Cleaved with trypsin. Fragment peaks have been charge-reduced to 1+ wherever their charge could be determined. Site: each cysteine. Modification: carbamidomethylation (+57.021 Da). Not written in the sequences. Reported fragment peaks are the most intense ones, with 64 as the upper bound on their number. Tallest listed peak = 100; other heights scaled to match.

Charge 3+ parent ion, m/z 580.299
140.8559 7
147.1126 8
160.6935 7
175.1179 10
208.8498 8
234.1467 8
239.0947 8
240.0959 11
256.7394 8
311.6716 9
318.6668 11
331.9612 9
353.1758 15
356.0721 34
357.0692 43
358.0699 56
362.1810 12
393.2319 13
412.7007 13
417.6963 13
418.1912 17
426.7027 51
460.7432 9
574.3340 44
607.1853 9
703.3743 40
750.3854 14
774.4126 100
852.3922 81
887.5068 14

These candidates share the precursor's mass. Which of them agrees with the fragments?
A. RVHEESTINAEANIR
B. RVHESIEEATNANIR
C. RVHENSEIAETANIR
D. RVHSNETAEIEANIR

Candidate C: RVHENSEIAETANIR.

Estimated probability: 99%
What each peak is: 175.1179 y1; 318.6668 b5^2+; 353.1758 b6-18^2+; 362.1810 b6^2+; 393.2319 b3; 417.6963 b7-18^2+; 418.1912 b7-17^2+; 426.7027 b7^2+; 574.3340 y5; 703.3743 y6; 774.4126 y7; 852.3922 b7; 887.5068 y8